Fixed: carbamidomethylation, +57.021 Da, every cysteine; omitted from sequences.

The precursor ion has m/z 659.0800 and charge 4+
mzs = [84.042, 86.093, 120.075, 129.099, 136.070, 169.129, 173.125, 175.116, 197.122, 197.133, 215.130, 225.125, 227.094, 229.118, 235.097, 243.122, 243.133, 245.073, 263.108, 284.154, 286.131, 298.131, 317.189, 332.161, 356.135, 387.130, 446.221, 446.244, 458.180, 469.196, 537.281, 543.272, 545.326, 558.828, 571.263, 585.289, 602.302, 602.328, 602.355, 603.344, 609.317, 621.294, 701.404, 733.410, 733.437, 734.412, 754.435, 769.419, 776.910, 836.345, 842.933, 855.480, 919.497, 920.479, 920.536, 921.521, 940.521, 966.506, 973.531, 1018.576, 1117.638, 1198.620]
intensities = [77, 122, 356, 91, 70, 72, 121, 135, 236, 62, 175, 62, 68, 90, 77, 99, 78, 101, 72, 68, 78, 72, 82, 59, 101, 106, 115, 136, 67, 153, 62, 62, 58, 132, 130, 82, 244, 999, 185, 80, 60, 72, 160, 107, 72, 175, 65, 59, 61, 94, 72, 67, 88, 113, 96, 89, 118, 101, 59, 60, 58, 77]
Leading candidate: EIEDFDSLEALRLEGNTVGVEAAR 90%
Monoisotopic mass: 2632.2980 Da
Error: -2.7 ppm
Matched intensity: 35%
Bonds covered: 7 of 23
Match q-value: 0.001
Protein: Ran GTPase-activating protein 1 (RANGAP1, P46060)
Organism: Homo sapiens
Order not fixed by the main ion series: E1-I2, E3-S7, L8-T17, G19-V20
Marked peaks: 86.093 (immonium L/I), 175.116 (y1), 225.125 (b2-H2O), 243.133 (b2), 317.189 (y3), 446.244 (y4), 469.196 (b4-H2O), 543.272 (y11-NH3(2+)), 585.289 (y6-NH3), 602.328 (y6), 701.404 (y7), 734.412 (y14-NH3(2+)), 769.419 (y15-H2O(2+)), 836.345 (b7), 1198.620 (y12-NH3)

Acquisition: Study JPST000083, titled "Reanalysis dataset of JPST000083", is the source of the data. The biological material was derived from Homo sapiens. The sample: strain: 414C2 induced pluripotent stem cell line; material: cells. Proteolysis was carried out with trypsin. Instrument for these spectra: TripleTOF 5600.